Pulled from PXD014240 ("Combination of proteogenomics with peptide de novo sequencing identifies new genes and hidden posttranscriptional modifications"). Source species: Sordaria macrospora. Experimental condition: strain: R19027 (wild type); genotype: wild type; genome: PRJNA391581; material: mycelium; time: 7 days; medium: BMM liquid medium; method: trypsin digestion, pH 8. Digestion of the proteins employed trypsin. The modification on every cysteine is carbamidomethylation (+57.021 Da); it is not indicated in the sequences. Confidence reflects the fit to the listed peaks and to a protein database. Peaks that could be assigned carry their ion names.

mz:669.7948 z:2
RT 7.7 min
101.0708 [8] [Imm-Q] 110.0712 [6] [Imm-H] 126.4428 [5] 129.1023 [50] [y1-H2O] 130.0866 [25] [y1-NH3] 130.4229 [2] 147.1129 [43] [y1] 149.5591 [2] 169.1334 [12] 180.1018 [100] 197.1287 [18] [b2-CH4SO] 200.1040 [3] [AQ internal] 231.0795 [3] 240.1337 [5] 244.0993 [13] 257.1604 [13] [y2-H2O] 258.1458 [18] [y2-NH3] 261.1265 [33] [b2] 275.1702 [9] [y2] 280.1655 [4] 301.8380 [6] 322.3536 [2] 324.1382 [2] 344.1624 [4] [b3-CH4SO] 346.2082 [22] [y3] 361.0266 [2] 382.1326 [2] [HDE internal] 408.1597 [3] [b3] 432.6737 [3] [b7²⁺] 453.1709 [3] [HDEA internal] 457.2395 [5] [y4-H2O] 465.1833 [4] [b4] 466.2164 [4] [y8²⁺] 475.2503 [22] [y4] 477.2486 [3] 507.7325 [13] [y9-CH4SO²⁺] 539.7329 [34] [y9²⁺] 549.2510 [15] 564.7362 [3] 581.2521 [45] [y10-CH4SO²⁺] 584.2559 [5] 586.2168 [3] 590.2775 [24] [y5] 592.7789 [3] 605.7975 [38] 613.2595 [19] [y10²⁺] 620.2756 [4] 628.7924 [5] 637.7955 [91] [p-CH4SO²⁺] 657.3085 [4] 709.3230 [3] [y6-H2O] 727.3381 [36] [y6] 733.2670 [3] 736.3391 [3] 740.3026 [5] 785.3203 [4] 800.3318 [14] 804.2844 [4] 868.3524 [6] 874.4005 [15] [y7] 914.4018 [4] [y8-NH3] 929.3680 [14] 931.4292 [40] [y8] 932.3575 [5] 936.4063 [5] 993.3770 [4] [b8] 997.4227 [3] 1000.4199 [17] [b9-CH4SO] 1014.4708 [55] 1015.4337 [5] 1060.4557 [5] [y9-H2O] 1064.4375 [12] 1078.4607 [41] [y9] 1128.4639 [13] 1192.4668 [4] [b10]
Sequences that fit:
1. LM(ox)M(ox)GFHDEAQK | 99%
Precursor error: +0.5 ppm; Bond coverage: 10 of 10; Taxon: Sordaria macrospora; Neutral mass: 1337.575 Da; Residues whose order the peaks leave open: none